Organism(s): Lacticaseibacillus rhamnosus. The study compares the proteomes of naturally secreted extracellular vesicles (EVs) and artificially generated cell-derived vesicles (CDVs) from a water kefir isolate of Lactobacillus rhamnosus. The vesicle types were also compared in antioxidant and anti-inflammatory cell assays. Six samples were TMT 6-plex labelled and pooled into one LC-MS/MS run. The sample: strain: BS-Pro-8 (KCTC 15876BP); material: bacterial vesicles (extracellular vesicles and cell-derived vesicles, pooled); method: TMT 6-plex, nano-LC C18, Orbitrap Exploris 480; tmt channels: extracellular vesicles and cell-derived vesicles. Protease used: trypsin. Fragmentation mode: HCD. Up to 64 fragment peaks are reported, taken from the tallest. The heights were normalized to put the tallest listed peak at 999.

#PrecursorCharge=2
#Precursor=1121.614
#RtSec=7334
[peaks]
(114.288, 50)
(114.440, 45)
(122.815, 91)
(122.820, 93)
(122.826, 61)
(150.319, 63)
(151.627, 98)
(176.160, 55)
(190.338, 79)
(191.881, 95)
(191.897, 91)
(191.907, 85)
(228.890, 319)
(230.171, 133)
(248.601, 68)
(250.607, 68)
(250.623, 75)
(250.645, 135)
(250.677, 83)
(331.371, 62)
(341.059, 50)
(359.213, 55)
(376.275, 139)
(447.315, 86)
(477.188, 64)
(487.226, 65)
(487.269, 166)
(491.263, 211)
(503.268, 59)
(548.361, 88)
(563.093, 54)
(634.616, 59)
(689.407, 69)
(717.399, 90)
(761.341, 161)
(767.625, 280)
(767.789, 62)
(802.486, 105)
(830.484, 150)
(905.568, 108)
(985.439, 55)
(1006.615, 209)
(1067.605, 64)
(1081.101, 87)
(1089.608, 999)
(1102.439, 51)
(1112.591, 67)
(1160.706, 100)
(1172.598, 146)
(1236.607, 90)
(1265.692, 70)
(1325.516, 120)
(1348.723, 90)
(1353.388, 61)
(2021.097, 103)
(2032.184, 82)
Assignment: (tmt)-EGSTLIM(ox)SGDTPLFTAK(tmt) [90%]
Modified residues: a TMT 6/10/11-plex tag on the N-terminus, oxidation on M7 and a TMT 6/10/11-plex tag on K17 | Elemental formula: C93[13C]8H166N20[15N]2O32S | Calculated mass: 2241.1968 Da | Explained intensity: 41% | Cleavages seen: 10 of 16 | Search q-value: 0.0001 | From protein: Bifunctional protein GlmU (glmU, A0AB74I9C1) | Position in protein: 94-110
Fragment assignments:
* 230.171 = cleaved tag
* 359.213 = b1
* 376.275 = y1
* 447.315 = y2
* 503.268 = b3
* 548.361 = y3
* 689.407 = a5
* 717.399 = b5
* 802.486 = a6
* 830.484 = b6
* 905.568 = y6
* 1006.615 = y7
* 1089.608 = precursor-CH4SO²⁺
* 1172.598 = b10-CH4SO
* 1236.607 = b10
* 1265.692 = y10